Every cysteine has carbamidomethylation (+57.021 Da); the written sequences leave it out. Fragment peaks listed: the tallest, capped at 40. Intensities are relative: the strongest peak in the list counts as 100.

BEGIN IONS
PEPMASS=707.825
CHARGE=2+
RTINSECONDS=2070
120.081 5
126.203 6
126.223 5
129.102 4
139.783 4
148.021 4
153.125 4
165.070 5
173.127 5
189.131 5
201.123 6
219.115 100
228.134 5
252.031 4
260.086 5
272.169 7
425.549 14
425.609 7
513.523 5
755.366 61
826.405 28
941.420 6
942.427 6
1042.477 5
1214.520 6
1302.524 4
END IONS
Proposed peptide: LSGDTDAPEEQPR 99%
PTMs: none; Calculated monoisotopic mass: 1413.6372 Da; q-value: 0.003; Protein: Beta galactosidase, isoform A (Gal, Q9VMJ5); Neutral mass: 1413.635 Da; Termini: one end was not made by the enzyme
Ions assigned: 173.127 -> a2, 201.123 -> b2, 260.086 -> internal-SGD, 272.169 -> y2, 755.366 -> y6, 826.405 -> y7, 941.420 -> y8, 942.427 -> y8 iso1, 1042.477 -> y9, 1214.520 -> y11

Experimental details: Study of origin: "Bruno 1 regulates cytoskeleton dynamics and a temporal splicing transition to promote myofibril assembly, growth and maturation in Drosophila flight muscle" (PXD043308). Taxonomy: Drosophila melanogaster. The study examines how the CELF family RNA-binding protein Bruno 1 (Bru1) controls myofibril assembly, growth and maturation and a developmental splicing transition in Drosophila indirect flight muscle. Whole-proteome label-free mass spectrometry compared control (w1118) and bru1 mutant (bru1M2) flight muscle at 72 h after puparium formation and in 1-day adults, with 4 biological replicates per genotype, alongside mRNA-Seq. The sample: material: flight muscle. Protein cleavage by trypsin. Precursors were fragmented using HCD; instrument: Q Exactive HF.